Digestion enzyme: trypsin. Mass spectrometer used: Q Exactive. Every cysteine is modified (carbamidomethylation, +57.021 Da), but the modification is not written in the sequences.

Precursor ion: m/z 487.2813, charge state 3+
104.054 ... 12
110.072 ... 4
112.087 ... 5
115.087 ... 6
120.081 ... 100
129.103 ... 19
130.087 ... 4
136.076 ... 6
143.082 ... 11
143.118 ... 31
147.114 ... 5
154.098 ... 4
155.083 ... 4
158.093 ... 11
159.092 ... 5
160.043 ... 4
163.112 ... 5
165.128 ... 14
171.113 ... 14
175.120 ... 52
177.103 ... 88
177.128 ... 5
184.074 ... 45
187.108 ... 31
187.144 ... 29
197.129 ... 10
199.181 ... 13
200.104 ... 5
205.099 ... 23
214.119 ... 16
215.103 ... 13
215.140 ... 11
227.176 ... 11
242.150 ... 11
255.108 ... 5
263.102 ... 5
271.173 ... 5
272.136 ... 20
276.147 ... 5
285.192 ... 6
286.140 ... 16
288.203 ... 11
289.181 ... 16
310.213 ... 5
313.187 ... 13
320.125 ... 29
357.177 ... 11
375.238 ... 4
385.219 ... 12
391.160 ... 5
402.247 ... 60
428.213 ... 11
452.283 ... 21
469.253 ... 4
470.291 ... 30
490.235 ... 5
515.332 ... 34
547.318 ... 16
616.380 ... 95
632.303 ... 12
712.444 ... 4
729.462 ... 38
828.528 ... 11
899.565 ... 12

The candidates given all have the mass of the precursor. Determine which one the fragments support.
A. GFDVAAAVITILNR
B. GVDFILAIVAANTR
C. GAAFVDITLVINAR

A

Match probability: 0.99
Explained peaks:
- 112.087: Imm-R-NH3
- 115.087: int(AA-CO)
- 120.081: Imm-F
- 143.082: int(AA)
- 143.118: int(VA-CO)
- 158.093: y1-NH3
- 171.113: int(VA)
- 175.120: y1
- 177.103: a2
- 187.108: int(DV-CO)
- 187.144: int(IT-CO)
- 197.129: int(IT-H2O)
- 199.181: int(IL-CO)
- 205.099: b2
- 214.119: int(AAA)
- 215.103: int(DV)
- 215.140: int(IT)
- 227.176: int(IL)
- 242.150: int(VAA)
- 263.102: int(FD)
- 272.136: y2-NH3
- 286.140: int(DVA)
- 313.187: int(VAAA)
- 320.125: b3
- 357.177: int(DVAA)
- 385.219: y3-NH3
- 402.247: y3
- 490.235: b5
- 515.332: y4
- 616.380: y5
- 632.303: b7
- 712.444: y6-NH3
- 729.462: y6
- 828.528: y7
- 899.565: y8